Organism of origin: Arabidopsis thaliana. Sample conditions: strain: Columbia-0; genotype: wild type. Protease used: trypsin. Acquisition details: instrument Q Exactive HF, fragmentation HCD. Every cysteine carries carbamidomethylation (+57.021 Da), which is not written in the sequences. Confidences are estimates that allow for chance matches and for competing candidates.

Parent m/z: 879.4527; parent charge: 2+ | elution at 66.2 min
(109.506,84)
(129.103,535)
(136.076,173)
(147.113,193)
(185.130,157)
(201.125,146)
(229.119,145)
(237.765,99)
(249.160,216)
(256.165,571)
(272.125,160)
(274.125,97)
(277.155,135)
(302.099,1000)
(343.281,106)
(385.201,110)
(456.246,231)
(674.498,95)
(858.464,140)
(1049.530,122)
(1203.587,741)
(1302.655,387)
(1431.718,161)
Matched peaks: 129.103 -> y1-H2O, 147.113 -> y1, 185.130 -> b2, 201.125 -> int EV-CO, 229.119 -> int EV, 256.165 -> b3, 272.125 -> int AAE, 456.246 -> b5, 858.464 -> y7, 1203.587 -> y10, 1302.655 -> y11, 1431.718 -> y12
Ranked matches: {"LAAAEVSEEEQNNLLK": "90%"}
Molecular formula: C74H124N20O29; Calculated mass: 1756.8843 Da; Bonds covered: 7 of 15; Precursor neutral mass: 1756.891 Da; Order taken from the database: L1-A2, S7-E9, E10-L15